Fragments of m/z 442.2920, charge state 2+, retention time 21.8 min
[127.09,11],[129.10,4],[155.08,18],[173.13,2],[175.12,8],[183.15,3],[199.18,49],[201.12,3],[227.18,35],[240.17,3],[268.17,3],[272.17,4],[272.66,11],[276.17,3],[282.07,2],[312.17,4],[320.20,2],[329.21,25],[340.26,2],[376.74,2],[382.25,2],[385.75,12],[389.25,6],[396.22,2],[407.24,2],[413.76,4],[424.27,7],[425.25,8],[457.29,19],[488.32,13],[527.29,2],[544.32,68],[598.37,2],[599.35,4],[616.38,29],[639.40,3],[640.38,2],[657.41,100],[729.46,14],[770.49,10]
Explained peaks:
y1 +R 175.12
y2 +P 272.17
y4 +GK 457.29
y5 +S 544.32
y5++ 272.66
y6 +L 657.41
y6++ 329.21
y7 +L 770.49
y7++ 385.75
b2 +LL 227.18
b3 +L 340.26
y5-NH3 527.29
y6-H2O 639.40
y6-NH3 640.38
y6-H2O++ 320.20
y7-H2O++ 376.74
a2 199.18
int(LS-CO) 173.13
int(LS) 201.12
Candidate: LLLSGKPR
Confidence in the match: 99%
PTMs: none
Molecular formula: C40H74N12O10
Calculated mass: 882.5651 Da
Error: +4.9 ppm
Intensity explained: 72%
From protein: Large ribosomal subunit protein uL18 (rpl18, Q6LXD4)
Termini: one end was not made by the enzyme
Stretches of unproven order: G5-K6

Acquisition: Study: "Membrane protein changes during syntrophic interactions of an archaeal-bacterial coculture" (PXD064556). Species listed for the study: Nitratidesulfovibrio vulgaris str. Hildenborough and Methanococcus maripaludis S2. The sample: treatment: monoculture; material: whole cells; medium: CCMA medium, anaerobic, 37 °C; time: stationary phase. Digestion protease: trypsin. Acquisition details: instrument Orbitrap Exploris 480, fragmentation HCD.